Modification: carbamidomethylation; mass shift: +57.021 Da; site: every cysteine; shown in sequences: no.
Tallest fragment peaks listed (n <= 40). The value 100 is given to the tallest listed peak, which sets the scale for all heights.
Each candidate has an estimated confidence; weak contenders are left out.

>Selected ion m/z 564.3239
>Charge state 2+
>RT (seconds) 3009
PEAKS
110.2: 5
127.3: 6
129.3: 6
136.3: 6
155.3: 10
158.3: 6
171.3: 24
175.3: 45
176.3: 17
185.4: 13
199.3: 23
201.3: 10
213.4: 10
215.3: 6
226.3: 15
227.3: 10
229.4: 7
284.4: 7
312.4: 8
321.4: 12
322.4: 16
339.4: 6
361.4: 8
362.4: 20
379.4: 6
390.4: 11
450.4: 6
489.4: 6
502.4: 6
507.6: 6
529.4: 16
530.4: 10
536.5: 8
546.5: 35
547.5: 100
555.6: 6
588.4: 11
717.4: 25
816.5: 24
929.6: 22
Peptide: VVIVEVENAR
Certainty: secure, 99%
Mods: none
Molecular formula: C49H86N14O16
Calculated mass: 1126.6346 Da
Mass error: -1.2 ppm
Explained intensity: 34%
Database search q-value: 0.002
Observed mass: 1126.633 Da
Fragment annotation: 171.3 a2; 175.3 y1; 199.3 b2; 284.4 a3; 312.4 b3; 489.4 y4; 555.6 p-H2O++; 588.4 y5; 717.4 y6; 816.5 y7; 929.6 y8

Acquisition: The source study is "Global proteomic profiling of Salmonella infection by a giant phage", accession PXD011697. Sample conditions: organism: Salmonella enterica serovar Typhimurium; material: cells; medium: M9CA medium with glucose. Proteins were digested with trypsin. The data come from Orbitrap Fusion Lumos. Fragment masses are of low resolution, good to about 0.5 m/z.